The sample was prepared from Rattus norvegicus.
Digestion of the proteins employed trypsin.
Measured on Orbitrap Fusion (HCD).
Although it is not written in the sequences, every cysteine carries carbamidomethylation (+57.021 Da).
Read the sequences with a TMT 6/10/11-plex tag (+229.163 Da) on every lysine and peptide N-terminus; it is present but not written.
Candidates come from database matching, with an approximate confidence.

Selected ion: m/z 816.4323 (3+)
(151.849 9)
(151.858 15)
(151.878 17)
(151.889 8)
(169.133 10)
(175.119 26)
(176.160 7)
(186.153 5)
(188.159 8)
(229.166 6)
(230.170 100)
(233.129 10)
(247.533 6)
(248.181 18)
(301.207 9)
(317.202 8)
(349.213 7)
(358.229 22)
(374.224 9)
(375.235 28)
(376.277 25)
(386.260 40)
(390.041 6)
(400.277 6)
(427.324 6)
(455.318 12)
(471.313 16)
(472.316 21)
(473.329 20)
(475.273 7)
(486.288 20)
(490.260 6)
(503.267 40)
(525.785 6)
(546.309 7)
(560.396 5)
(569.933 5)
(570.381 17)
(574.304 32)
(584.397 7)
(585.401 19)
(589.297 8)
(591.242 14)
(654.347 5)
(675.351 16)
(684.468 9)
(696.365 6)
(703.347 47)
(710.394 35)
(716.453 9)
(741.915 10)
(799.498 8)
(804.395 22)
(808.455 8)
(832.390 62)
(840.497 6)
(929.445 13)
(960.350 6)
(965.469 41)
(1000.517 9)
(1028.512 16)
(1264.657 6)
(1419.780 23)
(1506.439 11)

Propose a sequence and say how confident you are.
SGEAEEPVPKPYSQDLSR, 0.99

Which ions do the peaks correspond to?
{"y1": 175.119, "y3": 375.235, "y4": 490.260, "y8": 965.469, "y10": 1419.780, "y10^2+": 710.394, "y12^2+": 808.455, "b1": 317.202, "b2": 374.224, "b3": 503.267, "b4": 574.304, "b5": 703.347, "b6": 832.390, "b7": 929.445, "b8": 1028.512, "b10^2+": 741.915, "a3": 475.273, "a4": 546.309, "a5": 675.351, "a6": 804.395, "a8": 1000.517, "int. PYSQD": 591.242, "tag ion": 230.170}

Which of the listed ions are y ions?
y1, y3, y4, y8, y10 and y12.

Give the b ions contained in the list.
b1, b2, b3, b4, b5, b6, b7, b8 and b10.

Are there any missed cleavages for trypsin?
None were missed.

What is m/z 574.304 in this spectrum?
That peak, m/z 574.304, is b4: the first 4 residues (SGEA), charge 1+.